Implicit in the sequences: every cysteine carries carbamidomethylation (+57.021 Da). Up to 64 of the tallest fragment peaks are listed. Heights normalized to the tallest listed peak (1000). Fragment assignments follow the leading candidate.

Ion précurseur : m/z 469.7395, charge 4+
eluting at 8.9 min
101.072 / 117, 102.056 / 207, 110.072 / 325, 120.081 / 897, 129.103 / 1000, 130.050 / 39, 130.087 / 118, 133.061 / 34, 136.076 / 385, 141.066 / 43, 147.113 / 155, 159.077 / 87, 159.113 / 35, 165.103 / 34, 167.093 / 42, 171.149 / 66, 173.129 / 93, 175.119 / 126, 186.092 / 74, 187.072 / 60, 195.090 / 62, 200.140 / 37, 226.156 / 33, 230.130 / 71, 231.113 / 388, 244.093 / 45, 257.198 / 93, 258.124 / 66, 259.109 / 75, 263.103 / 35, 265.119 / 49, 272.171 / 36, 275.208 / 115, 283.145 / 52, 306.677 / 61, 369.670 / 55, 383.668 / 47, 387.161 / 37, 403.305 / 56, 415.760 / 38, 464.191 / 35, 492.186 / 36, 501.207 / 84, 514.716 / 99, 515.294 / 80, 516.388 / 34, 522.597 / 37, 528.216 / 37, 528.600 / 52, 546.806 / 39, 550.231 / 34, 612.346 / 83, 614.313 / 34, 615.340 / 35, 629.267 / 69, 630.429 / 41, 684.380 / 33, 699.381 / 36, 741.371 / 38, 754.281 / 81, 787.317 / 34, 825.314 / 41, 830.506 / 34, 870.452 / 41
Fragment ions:
a1	101.07
E immonium	102.06
H immonium	110.07
F immonium	120.08
y1-H2O	129.10
y1-NH3	130.09
y1	147.11
int DAG	244.09
y2-H2O	257.20
b2-H2O	258.12
b2-NH3	259.11
y2	275.21
b7-H2O(2+)	383.67
b3-NH3	387.16
y3	403.31
y7(2+)	415.76
b4-H2O	501.21
b9-H2O(2+)	514.72
y4	516.39
y9(2+)	546.81
b10-H2O(2+)	550.23
y10(2+)	615.34
b6-H2O	629.27
y5	630.43
y7	830.51
Candidate sequences:
  QFQDAGHFDAENIKKK (confident)
Chemical formula: C83H126N24O26 | Bonds covered: 8 of 15 | Protein match: Spectrin alpha chain, non-erythrocytic 1 (SPTAN1, Q13813) | Protein positions: 743-758 | Precursor neutral mass: 1874.929 Da | Order not fixed by the main ion series: Q1-G6, F8-D9, A10-E11

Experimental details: The sample was prepared from Homo sapiens. Experimental condition: material: peripheral blood mononuclear cells; treatment: inflammatory stimulation plus dexamethasone; extract: nuclear proteins; method: Q Exactive LC-MS/MS. Proteins were subjected to digestion with trypsin. Ion dissociation was performed by HCD.